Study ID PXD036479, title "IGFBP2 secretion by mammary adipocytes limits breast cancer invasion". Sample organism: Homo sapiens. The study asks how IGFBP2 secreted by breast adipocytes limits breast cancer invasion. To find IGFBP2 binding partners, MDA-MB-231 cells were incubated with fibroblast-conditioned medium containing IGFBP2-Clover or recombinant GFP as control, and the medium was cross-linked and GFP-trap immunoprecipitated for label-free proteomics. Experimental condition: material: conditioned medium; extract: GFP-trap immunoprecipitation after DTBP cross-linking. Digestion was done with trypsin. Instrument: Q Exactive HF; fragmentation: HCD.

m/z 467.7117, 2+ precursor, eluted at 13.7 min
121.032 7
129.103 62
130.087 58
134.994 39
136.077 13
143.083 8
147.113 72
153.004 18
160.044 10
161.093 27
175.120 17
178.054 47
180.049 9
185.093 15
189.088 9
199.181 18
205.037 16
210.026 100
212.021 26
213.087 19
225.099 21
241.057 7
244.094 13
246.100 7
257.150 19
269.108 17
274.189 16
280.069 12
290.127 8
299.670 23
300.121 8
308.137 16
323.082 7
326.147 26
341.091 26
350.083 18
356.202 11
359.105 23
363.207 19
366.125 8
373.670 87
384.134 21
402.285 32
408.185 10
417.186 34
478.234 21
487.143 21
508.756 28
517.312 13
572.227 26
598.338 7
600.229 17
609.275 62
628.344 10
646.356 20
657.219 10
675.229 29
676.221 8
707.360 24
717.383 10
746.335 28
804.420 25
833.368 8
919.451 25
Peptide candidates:
* TSHMDCIK - 99%
Modifications: none | Elemental formula: C37H63N11O13S2 | Monoisotopic mass: 933.4048 Da | Precursor mass error: +4.3 ppm | Share of listed intensity explained: 43% | Bond coverage: 7 of 7 | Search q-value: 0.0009 | Protein match: Serotransferrin (TF, Q29443) | Residues: 61-68 | Organism: Bos taurus
Peak assignments: {"y6^2": 373.670, "y1": 147.113, "y5": 609.275, "y1-H2O": 129.103, "y1-NH3": 130.087, "y7^2": 417.186, "b6": 675.229, "y6": 746.335, "a2": 161.093, "b3": 326.147, "internal HMD": 384.134, "y4": 478.234, "internal HMDC": 487.143, "y3": 363.207, "internal MDC": 350.083, "b3-H2O": 308.137, "y7-H2O^2": 408.185, "b6-H2O": 657.219, "b2": 189.088, "y7": 833.368}